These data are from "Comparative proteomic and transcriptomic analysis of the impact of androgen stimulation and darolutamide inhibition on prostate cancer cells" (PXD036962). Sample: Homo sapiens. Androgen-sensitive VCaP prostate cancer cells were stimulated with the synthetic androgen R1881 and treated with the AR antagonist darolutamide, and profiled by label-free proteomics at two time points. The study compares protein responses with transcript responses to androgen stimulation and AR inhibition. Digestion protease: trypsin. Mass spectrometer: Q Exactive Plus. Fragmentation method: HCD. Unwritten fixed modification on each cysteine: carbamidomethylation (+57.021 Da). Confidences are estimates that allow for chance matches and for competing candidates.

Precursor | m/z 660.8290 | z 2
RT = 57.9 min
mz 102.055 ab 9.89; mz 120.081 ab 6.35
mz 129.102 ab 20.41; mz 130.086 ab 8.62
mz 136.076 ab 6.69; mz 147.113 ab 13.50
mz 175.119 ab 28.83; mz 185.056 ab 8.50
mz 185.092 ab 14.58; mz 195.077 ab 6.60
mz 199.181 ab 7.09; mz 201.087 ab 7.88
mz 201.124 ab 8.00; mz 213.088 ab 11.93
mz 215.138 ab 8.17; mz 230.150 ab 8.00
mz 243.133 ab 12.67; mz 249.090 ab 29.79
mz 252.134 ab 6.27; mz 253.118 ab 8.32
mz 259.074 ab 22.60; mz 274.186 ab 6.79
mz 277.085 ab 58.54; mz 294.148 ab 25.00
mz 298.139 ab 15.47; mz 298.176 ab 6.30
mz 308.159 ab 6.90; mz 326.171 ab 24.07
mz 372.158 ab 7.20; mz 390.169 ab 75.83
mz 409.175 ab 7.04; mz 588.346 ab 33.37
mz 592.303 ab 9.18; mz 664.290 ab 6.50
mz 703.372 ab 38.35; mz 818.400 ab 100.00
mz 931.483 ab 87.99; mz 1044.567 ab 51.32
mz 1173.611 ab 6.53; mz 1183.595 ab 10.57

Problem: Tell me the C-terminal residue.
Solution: Arginine [R].

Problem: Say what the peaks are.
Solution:
ion	m/z
y1	175.12
y2	274.19
y5	588.35
y6	703.37
y7	818.40
y8	931.48
y9	1044.57
y10	1173.61
b2	277.09
b3	390.17
b2-CH4SO	213.09
b2-H2O	259.07
b3-CH4SO	326.17
b3-H2O	372.16
a2	249.09
int(TV)	201.12
int(EL-CO)	215.14
int(EL)	243.13
imm E	102.06

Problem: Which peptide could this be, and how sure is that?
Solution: M(+15.99)ELIDDNTVVR
Posterior probability: 99%

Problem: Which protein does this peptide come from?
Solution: Epithelial splicing regulatory protein 1 (ESRP1, Q6NXG1), residues 218 to 228.